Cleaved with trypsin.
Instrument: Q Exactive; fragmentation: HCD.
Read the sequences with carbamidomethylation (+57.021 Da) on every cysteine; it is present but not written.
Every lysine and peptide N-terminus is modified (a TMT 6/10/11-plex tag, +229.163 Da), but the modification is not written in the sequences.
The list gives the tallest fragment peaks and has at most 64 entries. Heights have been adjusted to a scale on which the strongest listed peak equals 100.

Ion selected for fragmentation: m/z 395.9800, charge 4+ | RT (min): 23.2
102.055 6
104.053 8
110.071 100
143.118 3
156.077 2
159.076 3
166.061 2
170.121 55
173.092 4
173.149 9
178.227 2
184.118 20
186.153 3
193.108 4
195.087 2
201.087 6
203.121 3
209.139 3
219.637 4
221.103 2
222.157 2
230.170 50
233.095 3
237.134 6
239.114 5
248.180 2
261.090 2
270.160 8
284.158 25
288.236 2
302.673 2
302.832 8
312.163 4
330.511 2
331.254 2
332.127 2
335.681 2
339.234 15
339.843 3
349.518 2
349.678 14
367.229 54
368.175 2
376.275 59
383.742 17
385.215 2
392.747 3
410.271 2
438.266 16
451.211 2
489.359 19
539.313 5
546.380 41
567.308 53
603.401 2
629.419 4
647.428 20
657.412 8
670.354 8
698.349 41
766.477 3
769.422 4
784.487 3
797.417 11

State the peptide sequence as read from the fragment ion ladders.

Precursor record: m/z 395.9800 | charge 4+ | neutral mass 1579.891 Da.

y ladder, starting at 19.018 for water plus a proton, read from the C-terminus:
y1 376.275: +357.257 = K(+229.16)
y2 489.359: +113.084 = L/I
y3 546.380: +57.021 = G
y4 647.428: +101.048 = T
y5 784.487: +137.059 = H
Between the last y ion and the whole peptide (MH+): 796.41 = a gap (residues unknown)

b-ion ladder, read starting at the N-terminus, from a single proton (1.007):
b1 367.229: +366.222 = H with the terminal +229.16
b2 438.266: +71.037 = A
b3 567.308: +129.042 = E
b4 698.349: +131.041 = M
b5 797.417: +99.068 = V

Matched to HAEMVHTGLK, 1579.891 Da calc. Note that the steps do not separate L from I.

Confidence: 0.99
Labelled peaks:
102.055	imm. E
104.053	imm. M
110.071	imm. H
159.076	internal TG
173.092	internal AE-CO
184.118	b1^2
201.087	internal AE
209.139	internal VH-CO
219.637	b2^2
221.103	internal HT-H2O
230.170	intact tag
233.095	internal EM-CO
237.134	internal VH
239.114	internal HT
261.090	internal EM
284.158	b3^2
312.163	b6^3
332.127	internal AEM
339.234	a1
349.678	b4^2
367.229	b1
368.175	internal MVH
376.275	y1
383.742	y5-H2O^2
392.747	y5^2
410.271	a2
438.266	b2
489.359	y2
539.313	a3
546.380	y3
567.308	b3
629.419	y4-H2O
647.428	y4
670.354	a4
698.349	b4
766.477	y5-H2O
769.422	a5
784.487	y5
797.417	b5